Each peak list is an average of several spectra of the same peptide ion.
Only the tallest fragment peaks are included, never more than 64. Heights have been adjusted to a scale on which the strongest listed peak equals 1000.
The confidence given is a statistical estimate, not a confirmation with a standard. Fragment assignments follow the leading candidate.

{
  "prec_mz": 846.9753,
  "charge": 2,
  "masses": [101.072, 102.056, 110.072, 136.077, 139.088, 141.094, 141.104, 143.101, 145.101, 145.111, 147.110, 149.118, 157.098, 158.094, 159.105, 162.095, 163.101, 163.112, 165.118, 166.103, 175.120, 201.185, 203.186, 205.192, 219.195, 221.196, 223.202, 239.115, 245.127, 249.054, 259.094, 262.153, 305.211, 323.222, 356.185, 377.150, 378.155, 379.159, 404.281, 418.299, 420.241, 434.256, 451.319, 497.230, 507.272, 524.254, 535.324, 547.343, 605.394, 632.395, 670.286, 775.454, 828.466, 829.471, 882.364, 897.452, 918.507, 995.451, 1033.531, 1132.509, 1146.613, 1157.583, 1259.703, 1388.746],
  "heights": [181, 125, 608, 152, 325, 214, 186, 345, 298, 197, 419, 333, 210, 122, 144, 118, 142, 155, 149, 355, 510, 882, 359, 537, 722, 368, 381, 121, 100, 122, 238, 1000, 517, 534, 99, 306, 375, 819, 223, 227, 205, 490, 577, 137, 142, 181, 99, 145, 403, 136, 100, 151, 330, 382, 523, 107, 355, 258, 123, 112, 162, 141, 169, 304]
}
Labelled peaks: 175.120 (y_1), 262.153 (y_2), 918.507 (y_9), 1033.531 (y_10), 1259.703 (y_12), 434.256 (b_1), 547.343 (b_2), 775.454 (b_4), 158.094 (y_1-NH3), 245.127 (y_2-NH3), 101.072 (imm Q), 102.056 (imm E), 305.211 (tag ion)
Putative IDs:
1) (+304.21)-ELLDGVSQTLASR, 99%
Chemical formula: C65[13C]7H125N20[15N]O25; Theoretical neutral mass: 1691.9361 Da; Explained intensity: 21%; Cleavages seen: 6 of 12; Source protein: Cell shape-determining protein MreC (mreC, P16926); Order taken from the database: G5-A11

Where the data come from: The sample material stems from Escherichia coli. The method of fragmentation was HCD.